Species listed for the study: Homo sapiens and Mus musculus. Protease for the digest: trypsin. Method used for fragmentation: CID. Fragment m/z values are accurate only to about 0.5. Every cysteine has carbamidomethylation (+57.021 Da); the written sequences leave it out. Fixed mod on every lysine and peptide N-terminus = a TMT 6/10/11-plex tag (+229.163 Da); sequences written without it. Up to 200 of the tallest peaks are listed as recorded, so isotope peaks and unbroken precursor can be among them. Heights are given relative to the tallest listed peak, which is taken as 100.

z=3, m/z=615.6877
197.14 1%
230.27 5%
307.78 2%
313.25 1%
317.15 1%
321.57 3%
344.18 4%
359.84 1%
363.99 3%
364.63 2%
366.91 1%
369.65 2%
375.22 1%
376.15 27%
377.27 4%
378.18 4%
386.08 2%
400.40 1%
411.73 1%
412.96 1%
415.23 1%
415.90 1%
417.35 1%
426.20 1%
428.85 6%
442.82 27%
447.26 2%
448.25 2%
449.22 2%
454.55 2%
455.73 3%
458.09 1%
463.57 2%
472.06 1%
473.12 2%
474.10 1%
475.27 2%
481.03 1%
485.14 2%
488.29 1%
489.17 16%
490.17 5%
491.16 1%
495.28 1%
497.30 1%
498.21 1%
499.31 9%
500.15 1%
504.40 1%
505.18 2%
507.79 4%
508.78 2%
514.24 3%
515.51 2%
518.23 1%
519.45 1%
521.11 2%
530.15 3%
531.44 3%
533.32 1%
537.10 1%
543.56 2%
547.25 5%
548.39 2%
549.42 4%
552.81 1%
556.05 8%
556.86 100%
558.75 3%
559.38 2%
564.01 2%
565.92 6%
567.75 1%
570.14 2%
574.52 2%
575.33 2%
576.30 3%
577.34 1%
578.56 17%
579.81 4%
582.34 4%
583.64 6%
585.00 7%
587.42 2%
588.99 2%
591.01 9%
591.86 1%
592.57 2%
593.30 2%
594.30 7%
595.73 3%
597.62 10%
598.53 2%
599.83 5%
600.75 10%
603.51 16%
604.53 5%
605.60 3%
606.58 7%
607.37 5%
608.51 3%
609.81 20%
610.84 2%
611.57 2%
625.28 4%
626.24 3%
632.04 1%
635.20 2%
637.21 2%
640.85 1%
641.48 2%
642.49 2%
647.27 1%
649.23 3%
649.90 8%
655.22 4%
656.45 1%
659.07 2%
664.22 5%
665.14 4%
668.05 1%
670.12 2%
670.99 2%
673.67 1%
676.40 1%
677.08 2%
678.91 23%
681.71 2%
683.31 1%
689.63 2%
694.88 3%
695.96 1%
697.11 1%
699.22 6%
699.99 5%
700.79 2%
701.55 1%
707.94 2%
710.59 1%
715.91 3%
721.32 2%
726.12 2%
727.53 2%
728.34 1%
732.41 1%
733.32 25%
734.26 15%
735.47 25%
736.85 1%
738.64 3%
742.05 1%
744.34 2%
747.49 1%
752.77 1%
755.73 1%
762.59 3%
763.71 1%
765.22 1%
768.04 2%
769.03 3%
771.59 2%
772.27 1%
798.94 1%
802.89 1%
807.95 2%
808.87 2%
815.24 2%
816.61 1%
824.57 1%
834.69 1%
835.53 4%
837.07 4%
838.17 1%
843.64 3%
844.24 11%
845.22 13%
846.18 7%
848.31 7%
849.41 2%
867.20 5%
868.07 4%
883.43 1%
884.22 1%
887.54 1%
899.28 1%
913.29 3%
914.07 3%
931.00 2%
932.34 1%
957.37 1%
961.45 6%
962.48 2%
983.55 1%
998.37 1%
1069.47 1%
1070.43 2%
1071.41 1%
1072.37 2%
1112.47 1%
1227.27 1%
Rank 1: RQQLELDDELK (99%)
Chemical formula: C74[13C]8H139N19[15N]2O26
Bonds covered: 6 of 10
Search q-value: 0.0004
Order not shown by the fragments: R1-Q2, Q3-E5, D8-E9
Marked peaks:
556.86 b7^2
442.82 b5^2
376.15 y1
733.32 y4
735.47 b10^2
678.91 b9^2
609.81 precursor-H2O^3
489.17 y2
734.26 y4+i
499.31 b6^2
848.31 y5
961.45 y6
490.17 y2+i
377.27 y1+i
514.24 b2
849.41 y5+i
962.48 y6+i